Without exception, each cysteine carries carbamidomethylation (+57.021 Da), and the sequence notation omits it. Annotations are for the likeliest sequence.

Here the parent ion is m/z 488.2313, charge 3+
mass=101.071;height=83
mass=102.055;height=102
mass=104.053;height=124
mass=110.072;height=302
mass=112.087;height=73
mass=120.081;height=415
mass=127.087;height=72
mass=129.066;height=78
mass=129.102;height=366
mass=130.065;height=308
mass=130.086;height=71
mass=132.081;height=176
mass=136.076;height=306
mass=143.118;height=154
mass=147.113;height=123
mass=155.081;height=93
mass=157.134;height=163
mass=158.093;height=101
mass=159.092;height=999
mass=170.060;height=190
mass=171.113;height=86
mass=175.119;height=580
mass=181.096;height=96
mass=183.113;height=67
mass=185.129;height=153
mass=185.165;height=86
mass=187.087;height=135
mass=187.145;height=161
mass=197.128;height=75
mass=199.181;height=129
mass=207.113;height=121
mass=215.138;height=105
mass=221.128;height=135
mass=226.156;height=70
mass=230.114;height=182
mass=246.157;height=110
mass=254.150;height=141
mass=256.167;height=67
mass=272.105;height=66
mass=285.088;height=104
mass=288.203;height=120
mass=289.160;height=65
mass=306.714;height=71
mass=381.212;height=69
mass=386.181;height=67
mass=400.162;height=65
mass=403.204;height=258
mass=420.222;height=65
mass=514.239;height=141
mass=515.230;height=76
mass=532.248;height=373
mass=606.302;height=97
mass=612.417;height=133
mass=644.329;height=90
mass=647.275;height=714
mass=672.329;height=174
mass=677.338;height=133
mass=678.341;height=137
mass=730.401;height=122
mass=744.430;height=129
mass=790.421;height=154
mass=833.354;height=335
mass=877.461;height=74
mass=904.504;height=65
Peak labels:
m/z 175.119: y1 +R
m/z 289.160: y2 +N
m/z 532.248: y4 +EN
m/z 647.275: y5 +D
m/z 833.354: y6 +W
m/z 171.113: b2 +LG
m/z 403.204: b4 +MT
m/z 158.093: y1-17
m/z 386.181: y3-17
m/z 514.239: b5-17
m/z 143.118: a2
m/z 101.071: imm(Q)
m/z 102.055: imm(E)
m/z 104.053: imm(M)
m/z 112.087: imm(R-17)
m/z 159.092: imm(W)
Suggested sequence: LGMTQVWDENNR
Probability: 99%
Molecular formula: C61H95N19O21S; Monoisotopic mass: 1461.6671 Da; Precursor mass error: +3.4 ppm; Intensity explained: 40%; Bonds covered: 7 of 11; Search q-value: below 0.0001; Protein: Large ribosomal subunit protein uL3 (rplC, A0ABY6IA71); Residues: 13-24; Taxon: Streptomyces peucetius; Observed mass: 1461.672 Da; Order taken from the database: L1-G2, M3-T4, Q5-V6, E9-N10

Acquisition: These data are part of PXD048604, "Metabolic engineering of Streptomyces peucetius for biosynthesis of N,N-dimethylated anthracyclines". The analysed material came from Streptomyces peucetius subsp. caesius. Cleaved with trypsin. Run on Q Exactive HF, fragmented with HCD.